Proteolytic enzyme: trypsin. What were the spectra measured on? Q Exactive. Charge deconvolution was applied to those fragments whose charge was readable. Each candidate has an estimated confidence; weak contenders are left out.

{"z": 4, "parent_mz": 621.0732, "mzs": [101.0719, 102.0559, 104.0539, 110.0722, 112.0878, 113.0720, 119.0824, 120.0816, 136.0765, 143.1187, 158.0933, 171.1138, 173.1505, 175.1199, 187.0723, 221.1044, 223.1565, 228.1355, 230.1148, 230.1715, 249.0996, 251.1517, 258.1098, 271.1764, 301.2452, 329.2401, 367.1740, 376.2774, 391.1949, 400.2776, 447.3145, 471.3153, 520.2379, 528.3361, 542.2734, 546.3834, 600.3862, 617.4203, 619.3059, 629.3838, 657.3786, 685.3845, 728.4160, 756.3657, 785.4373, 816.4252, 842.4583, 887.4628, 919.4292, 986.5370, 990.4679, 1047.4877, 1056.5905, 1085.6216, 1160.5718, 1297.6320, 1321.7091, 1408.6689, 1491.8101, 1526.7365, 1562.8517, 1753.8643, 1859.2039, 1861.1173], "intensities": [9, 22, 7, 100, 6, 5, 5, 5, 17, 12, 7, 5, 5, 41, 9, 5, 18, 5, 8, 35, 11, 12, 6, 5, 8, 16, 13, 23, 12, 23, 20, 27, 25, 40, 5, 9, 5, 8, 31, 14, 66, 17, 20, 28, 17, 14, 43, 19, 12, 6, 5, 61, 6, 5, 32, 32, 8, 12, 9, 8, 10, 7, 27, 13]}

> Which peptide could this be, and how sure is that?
{"[TMT6plex]-VAAGEAGGITQHIGAYHVETDR": "99%"}

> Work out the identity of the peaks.
175.1199,y1+
391.1949,y3+
520.2379,y4+
619.3059,y5+
756.3657,y6+
919.4292,y7+
990.4679,y8+
1047.4877,y9+
1160.5718,y10+
1297.6320,y11+
1526.7365,y13+
1753.8643,y16+
329.2401,b1+
400.2776,b2+
471.3153,b3+
528.3361,b4+
657.3786,b5+
728.4160,b6+
785.4373,b7+
842.4583,b8+
1056.5905,b10+
1321.7091,b12+
1491.8101,b14+
1562.8517,b15+
158.0933,y1-NH3+
1408.6689,y12-NH3+
301.2452,a1+
629.3838,a5+
143.1187,internal-GI-CO
171.1138,internal-GI
187.0723,internal-GE
223.1565,internal-HI-CO
228.1355,internal-GGI
230.1148,internal-TQ
251.1517,internal-HI
258.1098,internal-AGE
367.1740,internal-TQH
101.0719,imm Q
102.0559,imm E
110.0722,imm H
112.0878,imm R-NH3
136.0765,imm Y
230.1715,whole tag

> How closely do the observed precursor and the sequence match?
Since the calculated m/z is 621.0725, the error works out to +1.0 ppm.

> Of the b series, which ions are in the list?
b1, b2, b3, b4, b5, b6, b7, b8, b10, b12, b14 and b15.